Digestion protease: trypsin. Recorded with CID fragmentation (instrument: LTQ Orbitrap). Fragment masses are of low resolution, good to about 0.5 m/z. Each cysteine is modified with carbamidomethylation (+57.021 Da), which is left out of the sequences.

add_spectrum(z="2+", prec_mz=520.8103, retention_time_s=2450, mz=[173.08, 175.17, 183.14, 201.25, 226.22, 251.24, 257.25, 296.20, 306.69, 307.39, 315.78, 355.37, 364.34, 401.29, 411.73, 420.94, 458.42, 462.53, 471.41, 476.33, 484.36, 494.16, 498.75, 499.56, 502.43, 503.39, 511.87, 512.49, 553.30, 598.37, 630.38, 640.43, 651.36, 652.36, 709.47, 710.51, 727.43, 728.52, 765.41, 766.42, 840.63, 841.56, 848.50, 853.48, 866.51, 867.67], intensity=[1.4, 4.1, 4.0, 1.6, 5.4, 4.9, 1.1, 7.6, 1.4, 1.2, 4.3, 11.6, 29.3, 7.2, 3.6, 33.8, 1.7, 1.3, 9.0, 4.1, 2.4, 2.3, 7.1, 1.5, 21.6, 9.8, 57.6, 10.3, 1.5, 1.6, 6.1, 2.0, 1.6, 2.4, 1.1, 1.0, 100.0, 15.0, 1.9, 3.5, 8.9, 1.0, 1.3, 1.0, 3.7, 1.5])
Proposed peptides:
1. VTLPKTPER: confident
Formula: C46H81N13O14; Monoisotopic mass: 1039.6026 Da; Explained intensity: 84%; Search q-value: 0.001; Measured neutral mass: 1039.606 Da
Explained peaks: 175.17 (y1) | 401.29 (y3) | 502.43 (y4) | 630.38 (y5) | 315.78 (y5++) | 727.43 (y6) | 364.34 (y6++) | 840.63 (y7) | 420.94 (y7++) | 471.41 (y8++) | 640.43 (b6) | 866.51 (b8) | 484.36 (y4-H2O) | 355.37 (y6-H2O++) | 183.14 (b2-H2O) | 296.20 (b3-H2O) | 511.87 (prec-H2O++) | 503.39 (y4 M+1) | 728.52 (y6 M+1) | 841.56 (y7 M+1) | 867.67 (b8 M+1)